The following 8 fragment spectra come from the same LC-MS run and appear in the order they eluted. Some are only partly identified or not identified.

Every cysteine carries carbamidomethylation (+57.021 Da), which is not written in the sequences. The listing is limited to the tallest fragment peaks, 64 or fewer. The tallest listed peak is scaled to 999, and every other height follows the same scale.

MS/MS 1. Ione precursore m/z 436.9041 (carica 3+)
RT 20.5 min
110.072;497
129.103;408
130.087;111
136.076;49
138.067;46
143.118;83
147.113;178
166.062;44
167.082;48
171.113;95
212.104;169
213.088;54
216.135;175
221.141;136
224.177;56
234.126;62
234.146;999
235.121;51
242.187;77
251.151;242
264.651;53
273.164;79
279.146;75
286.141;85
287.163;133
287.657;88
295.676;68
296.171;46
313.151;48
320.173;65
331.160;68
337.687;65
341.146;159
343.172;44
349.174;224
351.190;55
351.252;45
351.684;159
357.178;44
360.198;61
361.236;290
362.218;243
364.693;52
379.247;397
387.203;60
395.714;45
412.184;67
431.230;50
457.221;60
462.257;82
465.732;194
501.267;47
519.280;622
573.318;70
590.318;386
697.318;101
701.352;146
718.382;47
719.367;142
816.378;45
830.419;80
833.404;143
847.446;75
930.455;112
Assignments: 234.146 y2; 519.280 y5; 110.072 Imm-H; 129.103 y1-H2O; 379.247 b3; 590.318 y6; 361.236 b3-H2O; 362.218 b3-NH3; 251.151 internal-LH; 349.174 y3; 465.732 y9(2+); 147.113 y1; 216.135 y2-H2O; 341.146 internal-PN(+0.98)Q; 351.684 b6-NH3(2+); 701.352 y7-NH3; 833.404 y8; 287.163 b5-H2O(2+); 930.455 y9; 130.087 y1-NH3; 171.113 internal-GL; 287.657 b5-NH3(2+); 286.141 internal-GLD; 143.118 internal-GL-CO; 462.257 y4; 830.419 b8-NH3; 242.187 b2; 847.446 b8; 573.318 b5-H2O; 331.160 y3-H2O; 412.184 internal-PN(+0.98)QA; 360.198 b6(2+); 457.221 y9-NH3(2+); 387.203 b7-NH3(2+); 224.177 b2-H2O; 351.190 b6-H2O(2+); 213.088 internal-PN(+0.98); 235.121 internal-HP; 431.230 parent-NH3(3+); 718.382 y7; 501.267 y5-H2O; 296.171 b5(2+); 816.378 y8-NH3; 395.714 b7(2+); 351.252 a3; 357.178 internal-AGLD
Peptide candidates:
- KLHPN(+0.98)QAGLDSK (low)
- KLHPNQ(+0.98)AGLDSK (low)

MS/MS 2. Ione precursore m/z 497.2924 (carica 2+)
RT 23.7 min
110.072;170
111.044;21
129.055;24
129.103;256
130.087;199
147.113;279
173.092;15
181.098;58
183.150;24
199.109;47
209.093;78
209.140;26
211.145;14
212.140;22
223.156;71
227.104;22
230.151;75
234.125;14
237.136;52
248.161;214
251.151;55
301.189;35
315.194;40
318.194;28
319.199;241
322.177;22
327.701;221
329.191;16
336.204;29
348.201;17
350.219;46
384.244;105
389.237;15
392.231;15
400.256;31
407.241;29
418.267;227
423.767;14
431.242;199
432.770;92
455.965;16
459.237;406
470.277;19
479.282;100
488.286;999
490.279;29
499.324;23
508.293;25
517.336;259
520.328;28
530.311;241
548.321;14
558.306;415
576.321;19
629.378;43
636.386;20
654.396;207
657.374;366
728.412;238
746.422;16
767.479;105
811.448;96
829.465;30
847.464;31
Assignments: 488.286 parent-H2O(2+); 558.306 b5-H2O; 459.237 b4-H2O; 657.374 b6-H2O; 147.113 y1; 517.336 y5; 129.103 y1-H2O; 319.199 y3; 728.412 b7-H2O; 418.267 y4; 327.701 y6(2+); 248.161 y2; 654.396 y6; 130.087 y1-NH3; 110.072 Imm-H; 384.244 y7(2+); 767.479 y7; 432.770 y8(2+); 209.093 b2-H2O; 230.151 y2-H2O; 223.156 internal-LH-CO; 251.151 internal-LH; 237.136 internal-HV; 199.109 a2; 350.219 internal-LHV; 301.189 y3-H2O; 847.464 b8; 400.256 y4-H2O; 829.465 b8-H2O; 336.204 internal-HVV; 407.241 internal-HVVA; 209.140 internal-HV-CO; 183.150 internal-PL-CO; 499.324 y5-H2O; 227.104 b2; 322.177 b3-H2O; 636.386 y6-H2O; 576.321 b5; 348.201 internal-PLH; 329.191 b6-H2O(2+); 746.422 b7; 173.092 internal-AT; 548.321 a5; 211.145 internal-PL; 423.767 y8-H2O(2+)
Peptide candidates:
- EPLHVVATK (high)

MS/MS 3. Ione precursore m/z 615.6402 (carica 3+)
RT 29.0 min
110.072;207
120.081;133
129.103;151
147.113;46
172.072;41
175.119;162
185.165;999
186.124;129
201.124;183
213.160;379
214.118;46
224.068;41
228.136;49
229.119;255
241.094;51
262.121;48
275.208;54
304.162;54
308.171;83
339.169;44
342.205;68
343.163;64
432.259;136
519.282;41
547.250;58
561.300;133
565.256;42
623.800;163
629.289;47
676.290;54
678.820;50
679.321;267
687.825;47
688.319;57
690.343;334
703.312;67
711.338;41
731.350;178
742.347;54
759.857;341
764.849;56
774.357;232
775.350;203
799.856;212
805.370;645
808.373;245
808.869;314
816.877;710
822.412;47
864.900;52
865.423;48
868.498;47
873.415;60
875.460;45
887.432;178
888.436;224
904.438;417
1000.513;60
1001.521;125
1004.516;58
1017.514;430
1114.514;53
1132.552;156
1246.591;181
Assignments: 185.165 a2; 805.370 y6; 1017.514 y8; 904.438 y7; 213.160 b2; 759.857 y13(2+); 690.343 y5; 679.321 y11-NH3(2+); 229.119 internal-DL; 201.124 internal-DL-CO; 1246.591 y10; 731.350 y12(2+); 623.800 y10(2+); 175.119 y1; 1132.552 y9; 432.259 y3; 561.300 y4; 343.163 internal-NDL; 304.162 y2; 678.820 y11-H2O(2+); 687.825 y11(2+)
Peptide candidates:
- VLIGSQNDLVDEEKER as its M+1 isotope (fairly high)

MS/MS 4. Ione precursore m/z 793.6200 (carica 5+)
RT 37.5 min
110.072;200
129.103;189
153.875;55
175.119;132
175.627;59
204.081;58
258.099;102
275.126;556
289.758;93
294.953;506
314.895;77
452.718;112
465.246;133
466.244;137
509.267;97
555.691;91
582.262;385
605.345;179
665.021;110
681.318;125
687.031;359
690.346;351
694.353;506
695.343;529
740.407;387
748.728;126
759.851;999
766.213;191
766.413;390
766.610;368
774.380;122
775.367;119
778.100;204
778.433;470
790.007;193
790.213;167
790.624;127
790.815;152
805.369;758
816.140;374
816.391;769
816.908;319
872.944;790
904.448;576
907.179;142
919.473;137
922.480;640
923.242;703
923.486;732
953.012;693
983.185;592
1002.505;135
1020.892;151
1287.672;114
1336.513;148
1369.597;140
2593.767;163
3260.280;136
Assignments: 759.851 y13(2+); 872.944 y15(2+); 816.391 y14(2+); 805.369 y6; 922.480 y16(2+); 983.185 b27(3+); 904.448 y7; 275.126 b2; 778.433 b21(3+); 766.413 b13-H2O(2+); 687.031 y18(3+); 690.346 y5; 110.072 Imm-H; 790.007 parent-H2O(5+); 605.345 b10(2+); 790.213 parent-NH3(5+); 1020.892 b28(3+); 1002.505 y27(3+); 465.246 internal-HVDI; 175.119 y1; 452.718 y7(2+); 665.021 b18(3+); 509.267 y8(2+)
Peptide candidates:
- HHVDITKKLHPN(+0.98)QAGLDSKVLIGSQNDLVDEEKER (low)
- HHVDITKKLHPNQ(+0.98)AGLDSKVLIGSQNDLVDEEKER (very low)
- HHVDITKKLHPNQAGLDSKVLIGSQNDLVDEEKER as its M+1 isotope (very low)

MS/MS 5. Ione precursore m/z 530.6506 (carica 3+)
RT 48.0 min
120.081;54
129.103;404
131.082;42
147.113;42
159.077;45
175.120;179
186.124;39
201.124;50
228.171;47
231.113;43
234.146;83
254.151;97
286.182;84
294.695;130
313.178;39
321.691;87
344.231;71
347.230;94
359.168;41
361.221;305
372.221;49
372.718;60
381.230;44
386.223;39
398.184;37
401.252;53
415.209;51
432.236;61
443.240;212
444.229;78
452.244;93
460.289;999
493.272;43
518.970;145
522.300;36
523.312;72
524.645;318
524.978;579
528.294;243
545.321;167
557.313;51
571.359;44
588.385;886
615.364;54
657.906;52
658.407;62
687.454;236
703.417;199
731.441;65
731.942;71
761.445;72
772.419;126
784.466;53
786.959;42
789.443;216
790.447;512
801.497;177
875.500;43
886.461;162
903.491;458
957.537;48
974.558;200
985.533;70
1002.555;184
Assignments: 460.289 y4; 588.385 y5; 524.978 parent-NH3(3+); 903.491 b7; 524.645 parent-H2O(3+); 361.221 y3; 528.294 b4-NH3; 687.454 y6; 789.443 b6; 443.240 b7-H2O(2+); 974.558 a8; 1002.555 b8; 175.120 y1; 801.497 y7; 545.321 b4; 886.461 b7-NH3; 294.695 y5(2+); 772.419 b6-NH3; 452.244 b7(2+); 321.691 b5(2+); 286.182 y5-NH3(2+); 523.312 y9(2+); 761.445 a6; 731.942 y12(2+) M+1; 344.231 y6(2+); 985.533 b8-NH3; 731.441 y12(2+); 658.407 y11(2+) M+1; 432.236 b3; 120.081 Imm-F; 615.364 b10(2+); 784.466 y7-NH3; 401.252 y7(2+); 657.906 y11(2+); 557.313 b9-NH3(2+); 415.209 b3-NH3; 228.171 internal-VK; 571.359 y5-NH3; 493.272 b8-NH3(2+); 386.223 b6-H2O(2+); 313.178 b5-NH3(2+)
Peptide candidates:
- QFRLPFNVKVSVR (high)

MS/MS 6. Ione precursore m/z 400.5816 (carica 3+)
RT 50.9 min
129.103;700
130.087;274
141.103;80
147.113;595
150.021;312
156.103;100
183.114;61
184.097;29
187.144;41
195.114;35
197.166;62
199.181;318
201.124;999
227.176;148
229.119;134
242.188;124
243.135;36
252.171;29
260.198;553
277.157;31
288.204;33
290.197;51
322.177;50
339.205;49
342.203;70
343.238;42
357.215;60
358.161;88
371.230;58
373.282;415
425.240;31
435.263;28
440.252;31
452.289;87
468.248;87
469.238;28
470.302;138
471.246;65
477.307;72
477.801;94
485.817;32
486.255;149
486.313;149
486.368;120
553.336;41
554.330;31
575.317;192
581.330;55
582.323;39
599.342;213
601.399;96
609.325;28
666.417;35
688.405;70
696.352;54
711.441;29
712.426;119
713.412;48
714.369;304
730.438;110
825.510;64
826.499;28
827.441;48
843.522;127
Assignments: 201.124 a2; 129.103 y1-H2O; 147.113 y1; 260.198 y2; 373.282 y3; 199.181 internal-LI-CO; 714.369 b6; 130.087 y1-NH3; 599.342 b5; 486.255 internal-KLEN(+0.98); 486.313 y8(2+); 227.176 internal-LI; 470.302 b4; 229.119 b2; 843.522 y7; 242.188 y2-H2O; 486.368 y4; 712.426 y6-H2O; 730.438 y6; 601.399 y5; 477.801 y8-NH3(2+); 358.161 internal-LEN(+0.98); 452.289 b4-H2O; 477.307 y8-H2O(2+); 342.203 internal-N(+0.98)LI; 471.246 internal-LEN(+0.98)L; 825.510 y7-H2O; 357.215 b3; 371.230 internal-KLE; 581.330 b5-H2O; 696.352 b6-H2O; 339.205 b3-H2O; 713.412 y6-NH3; 187.144 y3(2+); 243.135 internal-LE; 826.499 y7-NH3
Peptide candidates:
- DIKLEN(+0.98)LIIK (high)

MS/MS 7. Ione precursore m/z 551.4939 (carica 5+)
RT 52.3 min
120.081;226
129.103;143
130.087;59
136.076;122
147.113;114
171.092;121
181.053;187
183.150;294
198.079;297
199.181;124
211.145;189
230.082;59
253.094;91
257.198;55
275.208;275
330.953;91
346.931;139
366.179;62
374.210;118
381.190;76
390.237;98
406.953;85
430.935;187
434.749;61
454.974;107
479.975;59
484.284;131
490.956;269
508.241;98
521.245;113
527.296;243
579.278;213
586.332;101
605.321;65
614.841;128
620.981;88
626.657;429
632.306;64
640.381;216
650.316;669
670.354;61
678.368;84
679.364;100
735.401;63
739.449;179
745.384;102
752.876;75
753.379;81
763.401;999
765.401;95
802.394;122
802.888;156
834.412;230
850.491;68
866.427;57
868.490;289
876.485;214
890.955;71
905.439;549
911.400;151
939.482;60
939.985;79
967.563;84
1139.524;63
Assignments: 763.401 b7; 650.316 b6; 626.657 y16(3+); 183.150 internal-LP-CO; 868.490 y7; 275.208 y2; 527.296 y4; 834.412 y14(2+); 120.081 Imm-F; 640.381 y5; 876.485 b8; 579.278 b5; 211.145 internal-LP; 739.449 y6; 129.103 y1-H2O; 484.284 y8(2+); 614.841 y11(2+); 136.076 Imm-Y; 374.210 internal-PLY; 147.113 y1; 521.245 internal-PLYM(+15.99); 745.384 b7-H2O; 586.332 y10(2+); 679.364 y12(2+); 390.237 y3; 508.241 b4; 253.094 internal-HD; 967.563 y8; 753.379 y13(2+) M+1; 939.985 y16(2+) M+1; 381.190 internal-HDK; 752.876 y13(2+); 890.955 y15(2+); 632.306 b6-H2O; 366.179 internal-IHD; 670.354 y12-H2O(2+); 434.749 y7(2+); 939.482 y16(2+); 130.087 y1-NH3; 257.198 y2-H2O
Peptide candidates:
- KSYEAALLPLYM(+15.99)EGGFVEVIHDKK (high)

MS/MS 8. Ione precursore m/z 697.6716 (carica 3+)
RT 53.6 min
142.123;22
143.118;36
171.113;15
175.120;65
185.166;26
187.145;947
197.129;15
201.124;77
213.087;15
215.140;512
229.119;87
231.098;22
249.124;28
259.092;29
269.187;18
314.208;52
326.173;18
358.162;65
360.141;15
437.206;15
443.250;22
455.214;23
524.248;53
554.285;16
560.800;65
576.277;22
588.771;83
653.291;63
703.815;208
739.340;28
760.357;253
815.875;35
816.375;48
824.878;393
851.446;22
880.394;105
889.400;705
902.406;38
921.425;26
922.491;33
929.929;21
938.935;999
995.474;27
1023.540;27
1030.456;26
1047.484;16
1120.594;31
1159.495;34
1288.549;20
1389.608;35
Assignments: 938.935 y14(2+); 187.145 a2; 889.400 y13(2+); 215.140 b2; 824.878 y12(2+); 760.357 y11(2+); 703.815 y10(2+); 880.394 y13-H2O(2+); 229.119 internal-VE; 588.771 y8(2+); 201.124 internal-VE-CO; 358.162 internal-VEE; 175.120 y1; 653.291 y9(2+); 524.248 y7(2+); 314.208 b3; 816.375 y12-H2O(2+) M+1; 902.406 y6-NH3; 1389.608 y10-NH3; 815.875 y12-H2O(2+); 1159.495 y8-NH3; 259.092 internal-EE; 739.340 y5-NH3; 995.474 y15(2+); 1030.456 y7-NH3; 443.250 b4; 576.277 y4-NH3; 231.098 internal-TE; 929.929 y14-H2O(2+); 1288.549 y9-NH3; 554.285 b5-H2O; 1047.484 y7; 360.141 internal-TEE; 213.087 internal-TE-H2O; 197.129 b2-H2O
Peptide candidates:
- TLVEEITEEQYYMMRR (high)

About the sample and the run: In terms of species, the sample is from Homo sapiens. The proteins underwent trypsin digestion. Note that fragmentation was by HCD.